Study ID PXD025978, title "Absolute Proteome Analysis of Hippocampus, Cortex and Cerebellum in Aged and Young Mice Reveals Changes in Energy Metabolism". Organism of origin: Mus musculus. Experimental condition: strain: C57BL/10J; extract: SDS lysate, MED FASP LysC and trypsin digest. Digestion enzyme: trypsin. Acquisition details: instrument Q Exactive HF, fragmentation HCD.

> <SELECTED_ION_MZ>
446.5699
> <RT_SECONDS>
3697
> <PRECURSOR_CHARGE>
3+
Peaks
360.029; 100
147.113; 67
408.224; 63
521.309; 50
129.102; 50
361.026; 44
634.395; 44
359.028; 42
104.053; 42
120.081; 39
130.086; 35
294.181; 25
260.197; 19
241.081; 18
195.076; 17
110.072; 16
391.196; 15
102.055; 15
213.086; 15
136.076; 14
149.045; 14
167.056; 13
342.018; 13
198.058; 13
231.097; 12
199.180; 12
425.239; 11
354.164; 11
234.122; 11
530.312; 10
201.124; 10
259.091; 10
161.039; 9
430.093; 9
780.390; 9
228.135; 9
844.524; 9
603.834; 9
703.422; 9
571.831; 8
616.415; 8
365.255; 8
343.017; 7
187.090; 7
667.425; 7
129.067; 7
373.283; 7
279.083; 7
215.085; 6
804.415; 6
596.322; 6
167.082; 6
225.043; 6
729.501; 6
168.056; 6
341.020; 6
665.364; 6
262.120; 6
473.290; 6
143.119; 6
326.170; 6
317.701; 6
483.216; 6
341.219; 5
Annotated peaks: imm(M) at 104.053, y(1)-H2O at 129.102, y(1)-NH3 at 130.086, y(1) at 147.113, b(2)-CH4SO at 215.085, y(2) at 260.197, b(2) at 279.083, y(6)(2+) at 365.255, y(3) at 373.283, precursor-CH4SO(3+) at 425.239, y(8)(2+) at 473.290, b(8)(2+) at 483.216, y(9)-H2O(2+) at 521.309, y(9)(2+) at 530.312, y(10)-CH4SO(2+) at 571.831, y(10)(2+) at 603.834, y(5) at 616.415, y(6) at 729.501, y(7) at 844.524
Possible identities:
1) MM(+15.99)NTDLSRILK (favoured)
2) M(+15.99)MNTDLSRILK (outside chance)
The site of the modification is ambiguous.
Protein: Large ribosomal subunit protein uL4 (Rpl4, Q9D8E6) | Location: 284-294 | Observed mass: 1336.688 Da